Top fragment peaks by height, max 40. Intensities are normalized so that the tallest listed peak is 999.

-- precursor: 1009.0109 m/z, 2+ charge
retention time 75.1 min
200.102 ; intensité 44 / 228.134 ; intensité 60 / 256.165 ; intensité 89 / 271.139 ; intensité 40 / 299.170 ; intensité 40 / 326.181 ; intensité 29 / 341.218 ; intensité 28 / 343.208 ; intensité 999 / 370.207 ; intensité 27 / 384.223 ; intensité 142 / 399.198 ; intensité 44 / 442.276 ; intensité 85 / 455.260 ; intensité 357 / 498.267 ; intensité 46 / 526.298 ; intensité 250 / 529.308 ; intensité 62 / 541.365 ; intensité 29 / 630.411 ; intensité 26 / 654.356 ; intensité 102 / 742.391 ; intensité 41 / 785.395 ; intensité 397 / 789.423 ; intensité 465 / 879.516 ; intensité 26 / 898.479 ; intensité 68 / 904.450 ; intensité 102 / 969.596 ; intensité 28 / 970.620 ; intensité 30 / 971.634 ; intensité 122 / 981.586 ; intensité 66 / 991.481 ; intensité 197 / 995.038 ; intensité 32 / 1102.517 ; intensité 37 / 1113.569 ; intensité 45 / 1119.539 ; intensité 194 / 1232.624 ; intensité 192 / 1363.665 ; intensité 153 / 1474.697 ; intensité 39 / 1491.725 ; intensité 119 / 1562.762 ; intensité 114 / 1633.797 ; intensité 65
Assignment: (+43.01)-LVQAAQMLQSDPYSVPAR 99%
Modified residues: carbamylation on the N-terminus | Share of listed intensity explained: 91% | Bond coverage: 13 of 17 | Protein match: Vinculin (VCL, P18206) | Organism: Homo sapiens | Order not shown by the fragments: L1-V2, P12-Y13, P16-R18
Peak assignments:
200.102,int QA
228.134,int VQ
256.165,b2+
271.139,int QAA
299.170,int VQA
326.181,y3-NH3+
343.208,y3+
370.207,int VQAA
384.223,b3+
399.198,int QAAQ
442.276,y4+
455.260,b4+
526.298,b5+
529.308,y5+
654.356,b6+
785.395,b7+
789.423,y7+
898.479,b8+
904.450,y8+
991.481,y9+
1102.517,y10-NH3+
1113.569,b10+
1119.539,y10+
1232.624,y11+
1363.665,y12+
1474.697,y13-NH3+
1491.725,y13+
1562.762,y14+
1633.797,y15+

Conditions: Sample source (organism): Homo sapiens. Conditions of this sample: strain: BT-474; material: cultured breast cancer cells; extract: full proteome, hydrophilic strong anion exchange fractionation; fraction: 6. Digested with trypsin. Tandem mass spectra were obtained by HCD.